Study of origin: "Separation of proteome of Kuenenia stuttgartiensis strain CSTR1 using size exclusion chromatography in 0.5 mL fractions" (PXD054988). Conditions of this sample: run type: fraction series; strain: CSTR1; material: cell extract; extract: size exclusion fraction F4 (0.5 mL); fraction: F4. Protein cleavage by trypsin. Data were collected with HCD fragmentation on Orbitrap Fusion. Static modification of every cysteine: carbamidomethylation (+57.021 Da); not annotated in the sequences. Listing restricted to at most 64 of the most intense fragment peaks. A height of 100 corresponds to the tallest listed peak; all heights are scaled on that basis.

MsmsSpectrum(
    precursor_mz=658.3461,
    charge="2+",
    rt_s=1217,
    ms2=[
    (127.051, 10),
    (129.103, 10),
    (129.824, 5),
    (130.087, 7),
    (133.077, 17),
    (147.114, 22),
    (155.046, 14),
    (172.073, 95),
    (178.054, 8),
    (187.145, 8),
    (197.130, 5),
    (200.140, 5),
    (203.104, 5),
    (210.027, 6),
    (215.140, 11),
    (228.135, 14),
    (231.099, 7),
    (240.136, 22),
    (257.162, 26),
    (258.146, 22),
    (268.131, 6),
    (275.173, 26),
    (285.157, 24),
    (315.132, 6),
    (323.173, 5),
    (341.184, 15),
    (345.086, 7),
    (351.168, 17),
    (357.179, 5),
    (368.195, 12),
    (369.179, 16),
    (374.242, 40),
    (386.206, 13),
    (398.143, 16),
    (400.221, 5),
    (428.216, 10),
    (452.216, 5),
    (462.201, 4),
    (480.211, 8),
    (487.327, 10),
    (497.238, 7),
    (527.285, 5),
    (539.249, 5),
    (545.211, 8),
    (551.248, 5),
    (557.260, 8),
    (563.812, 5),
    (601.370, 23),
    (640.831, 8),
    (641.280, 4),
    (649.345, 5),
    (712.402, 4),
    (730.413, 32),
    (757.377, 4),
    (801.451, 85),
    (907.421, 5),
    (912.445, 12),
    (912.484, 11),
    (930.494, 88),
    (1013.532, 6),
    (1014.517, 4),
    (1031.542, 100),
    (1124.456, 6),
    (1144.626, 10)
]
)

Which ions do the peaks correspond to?
147.114 -> y(1) +K | 275.173 -> y(2) +Q | 374.242 -> y(3) +V | 487.327 -> y(4) +I | 601.370 -> y(5) +N | 730.413 -> y(6) +E | 801.451 -> y(7) +A | 930.494 -> y(8) +E | 1031.542 -> y(9) +T | 1144.626 -> y(10) +L | 172.073 -> b(2) +GN | 285.157 -> b(3) +L | 386.206 -> b(4) +T | 129.103 -> y(1)-H2O | 130.087 -> y(1)-NH3 | 258.146 -> y(2)-NH3 | 712.402 -> y(6)-H2O | 912.484 -> y(8)-H2O | 1013.532 -> y(9)-H2O | 1014.517 -> y(9)-NH3 | 563.812 -> y(10)-H2O^2 | 155.046 -> b(2)-NH3 | 268.131 -> b(3)-NH3 | 368.195 -> b(4)-H2O | 369.179 -> b(4)-NH3 | 497.238 -> b(5)-H2O | 257.162 -> a(3) | 649.345 -> prec-H2O^2 | 187.145 -> internal LT-CO | 197.130 -> internal LT-H2O | 200.140 -> internal NL-CO | 203.104 -> internal TE-CO | 215.140 -> internal LT | 228.135 -> internal NL | 231.099 -> internal TE | 315.132 -> internal AEN | 357.179 -> internal ENI | 428.216 -> internal AENI

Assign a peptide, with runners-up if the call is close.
{"GNLTEAENIVQK": 0.99}

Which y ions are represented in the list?
y1, y2, y3, y4, y5, y6, y7, y8, y9 and y10.

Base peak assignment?
m/z 1031.542 is due to y(9), that is, the last 9 residues (TEAENIVQK), charge 1+.

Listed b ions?
b2, b3 and b4.